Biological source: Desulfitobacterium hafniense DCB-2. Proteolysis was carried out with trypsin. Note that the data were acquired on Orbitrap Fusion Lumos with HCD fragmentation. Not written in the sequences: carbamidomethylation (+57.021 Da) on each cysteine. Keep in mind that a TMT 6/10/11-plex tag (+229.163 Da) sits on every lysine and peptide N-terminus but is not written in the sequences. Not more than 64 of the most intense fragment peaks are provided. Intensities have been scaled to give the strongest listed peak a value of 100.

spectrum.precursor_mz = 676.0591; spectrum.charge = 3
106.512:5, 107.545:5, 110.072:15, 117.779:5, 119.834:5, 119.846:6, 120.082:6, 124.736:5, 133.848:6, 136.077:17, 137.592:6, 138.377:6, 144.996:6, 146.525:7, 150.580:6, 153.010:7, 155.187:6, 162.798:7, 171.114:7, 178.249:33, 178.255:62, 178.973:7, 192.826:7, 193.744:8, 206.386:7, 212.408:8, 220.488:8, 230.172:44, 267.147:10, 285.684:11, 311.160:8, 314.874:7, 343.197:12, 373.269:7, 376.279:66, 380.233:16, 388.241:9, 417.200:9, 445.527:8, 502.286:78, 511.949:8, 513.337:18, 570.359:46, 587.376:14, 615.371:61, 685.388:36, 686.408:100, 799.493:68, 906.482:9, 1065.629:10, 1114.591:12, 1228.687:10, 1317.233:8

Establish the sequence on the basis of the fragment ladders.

Given a precursor m/z of 676.0591 and a charge of 3+, the neutral mass equals 2025.155 Da.

y ladder (C-terminus first), start = water + proton (19.018):
y1 376.279: +357.261 = K(+229.16)
y2 513.337: +137.058 = H
y3 570.359: +57.022 = G
y4 685.388: +115.029 = D
y? 1114.591: +429.203 = an unresolved gap
From the final y ion to the full peptide (MH+): 911.57 = an unresolved gap

Starting from a proton (1.007), the b series reads from the N-terminus:
b2 388.241: +387.234 = a gap consistent with A + S, or G + T, after taking off the terminal +229.16
b3 502.286: +114.045 = N
b4 615.371: +113.085 = L/I
b5 686.408: +71.037 = A
b6 799.493: +113.085 = L/I
b? 1065.629: +266.136 = an unresolved gap
b? 1228.687: +163.058 = Y

Between the cleavages of b 799.493 and y 1114.591, by the precursor mass: 113.09 = L/I
Between the cleavages of b 1065.629 and y 1114.591, by the precursor mass: 153.05 = H(+15.99)
Between the cleavages of b 1228.687 and y 685.388, by the precursor mass: 113.10 = L/I

Reading, N- to C-terminus: <gap 387.234>NLALLH[Oxidation]YLDGHK (unresolved stretches are given as masses). L stands for leucine or isoleucine, which have the same mass.

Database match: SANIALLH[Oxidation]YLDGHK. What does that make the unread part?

[TMT6plex]-SA accounts for the 387.234 gap (calc. 387.232).
The whole peptide comes to 2025.141 Da, against 2025.155 measured.

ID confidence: 0.90
Fragment matches: 110.072 is imm. H; 136.077 is imm. Y; 230.172 is whole tag; 267.147 is LH[Oxidation] internal; 285.684 is y3++; 343.197 is y4++; 376.279 is y1; 380.233 is LLH[Oxidation] internal; 388.241 is b2; 502.286 is b3; 513.337 is y2; 570.359 is y3; 587.376 is a4; 615.371 is b4; 685.388 is y4; 686.408 is b5; 799.493 is b6; 1065.629 is b8; 1114.591 is y7; 1228.687 is b9